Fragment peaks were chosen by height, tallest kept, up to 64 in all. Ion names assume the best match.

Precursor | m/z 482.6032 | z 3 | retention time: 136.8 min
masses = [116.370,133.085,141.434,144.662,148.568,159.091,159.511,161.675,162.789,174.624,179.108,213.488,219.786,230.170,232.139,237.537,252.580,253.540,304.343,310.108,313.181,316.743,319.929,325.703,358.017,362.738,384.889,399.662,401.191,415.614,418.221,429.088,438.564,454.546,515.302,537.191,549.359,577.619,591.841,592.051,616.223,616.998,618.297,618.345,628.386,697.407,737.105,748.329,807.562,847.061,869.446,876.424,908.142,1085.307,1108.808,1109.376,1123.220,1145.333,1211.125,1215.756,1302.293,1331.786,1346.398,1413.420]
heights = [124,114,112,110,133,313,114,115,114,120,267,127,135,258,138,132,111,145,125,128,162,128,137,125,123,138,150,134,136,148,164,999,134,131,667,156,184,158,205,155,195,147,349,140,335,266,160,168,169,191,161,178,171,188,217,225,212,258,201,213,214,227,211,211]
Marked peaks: 159.09 [imm(W)]; 230.17 [intact tag]; 232.14 [y2]; 401.19 [y3-NH3]; 418.22 [y3]; 515.30 [b3]; 618.30 [y5]; 628.39 [b4]; 697.41 [b5-H2O]
Top hit: [+229.1629]-VADISLAEWGR
P(correct): 99%
PTMs: a TMT 6/10/11-plex tag on the N-terminus
Molecular formula: C62[13C]4H105N16[15N]O19
Calculated monoisotopic mass: 1444.7877 Da
Matched intensity: 21%
Backbone bonds with an ion: 5 of 10
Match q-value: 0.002
Protein match: adenosylhomocysteinase (A0A3Q2DK66)
Residues: 9-19
Taxon: Cyprinodon variegatus
Order taken from the database: V1-D3, S5-L6, A7-E8, G10-R11

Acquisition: Sample: Cyprinodon variegatus. Experimental condition: run type: fraction series; material: liver; sex: male; TMT mix: 5 ethinyl estradiol 100 ng/L pools and 5 solvent control (DMSO) pools; time: 7 days exposure. Protease: trypsin. Run on LTQ Orbitrap Elite.